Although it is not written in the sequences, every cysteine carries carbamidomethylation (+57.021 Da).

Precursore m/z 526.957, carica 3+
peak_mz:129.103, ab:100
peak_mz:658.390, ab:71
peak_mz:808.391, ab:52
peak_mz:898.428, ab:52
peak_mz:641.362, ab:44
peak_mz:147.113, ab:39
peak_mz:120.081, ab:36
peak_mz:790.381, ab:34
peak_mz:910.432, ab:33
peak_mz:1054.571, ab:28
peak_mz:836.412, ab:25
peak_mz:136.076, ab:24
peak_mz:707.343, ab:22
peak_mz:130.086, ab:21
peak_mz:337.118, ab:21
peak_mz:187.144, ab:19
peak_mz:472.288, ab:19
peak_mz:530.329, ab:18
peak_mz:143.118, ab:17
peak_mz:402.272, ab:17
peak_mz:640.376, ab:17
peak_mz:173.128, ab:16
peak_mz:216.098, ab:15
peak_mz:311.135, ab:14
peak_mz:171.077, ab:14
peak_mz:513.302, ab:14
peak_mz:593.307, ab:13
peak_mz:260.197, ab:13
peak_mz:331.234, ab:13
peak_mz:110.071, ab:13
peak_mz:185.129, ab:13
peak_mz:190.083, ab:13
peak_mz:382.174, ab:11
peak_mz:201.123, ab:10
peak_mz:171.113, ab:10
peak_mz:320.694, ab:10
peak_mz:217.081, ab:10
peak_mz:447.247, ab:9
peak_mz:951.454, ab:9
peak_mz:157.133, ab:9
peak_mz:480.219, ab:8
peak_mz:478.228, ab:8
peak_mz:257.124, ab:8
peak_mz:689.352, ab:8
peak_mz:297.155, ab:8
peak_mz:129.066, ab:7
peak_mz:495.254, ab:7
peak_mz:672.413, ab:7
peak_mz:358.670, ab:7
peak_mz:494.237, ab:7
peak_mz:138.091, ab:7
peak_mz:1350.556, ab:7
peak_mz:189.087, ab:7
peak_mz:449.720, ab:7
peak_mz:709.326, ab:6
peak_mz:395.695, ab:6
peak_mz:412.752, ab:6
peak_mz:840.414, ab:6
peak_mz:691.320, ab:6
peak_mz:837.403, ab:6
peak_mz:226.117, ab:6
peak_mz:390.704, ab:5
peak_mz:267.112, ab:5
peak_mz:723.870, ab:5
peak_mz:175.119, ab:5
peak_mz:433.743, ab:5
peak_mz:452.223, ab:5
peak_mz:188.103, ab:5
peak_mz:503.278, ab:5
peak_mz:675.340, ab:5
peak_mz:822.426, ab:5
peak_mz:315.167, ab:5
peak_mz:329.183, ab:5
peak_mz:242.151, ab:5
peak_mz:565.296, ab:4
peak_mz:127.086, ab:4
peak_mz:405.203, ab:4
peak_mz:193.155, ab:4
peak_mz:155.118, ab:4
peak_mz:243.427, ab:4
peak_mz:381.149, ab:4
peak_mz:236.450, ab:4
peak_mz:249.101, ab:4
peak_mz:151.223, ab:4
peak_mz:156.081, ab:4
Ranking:
  VNEHLNTLQQAAIK [high, 99%]
Modifications: none | Elemental formula: C68H115N21O22 | Explained intensity: 44% | Backbone bonds with an ion: 10 of 13 | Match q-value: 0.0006
Fragment assignments: 110.071 H immonium; 129.103 y_1-H2O; 130.086 y_1-NH3; 147.113 y_1; 260.197 y_2; 297.155 b_5²⁺; 315.167 a_3; 329.183 internal-LNT; 331.234 y_3; 381.149 internal-NEH; 395.695 b_7-H2O²⁺; 402.272 y_4; 452.223 a_4; 480.219 b_4; 494.237 internal-NEHL; 513.302 y_5-NH3; 530.329 y_5; 593.307 b_5; 641.362 y_6-NH3; 658.390 y_6; 707.343 b_6; 790.381 b_7-H2O; 808.391 b_7

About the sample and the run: The sample was taken from Flavobacterium johnsoniae. Experimental condition: strain: CJ1827 (streptomycin-resistant derivative of ATCC 17061); material: cell lysate; medium: Casitone Yeast Extract (CYE); extract: anti-GFP co-immunoprecipitation after DSSO cross-linking. Protein digestion was performed with trypsin. Tandem mass spectra were obtained on Q Exactive Plus. The software merged each recognised isotope cluster into one peak at charge 1.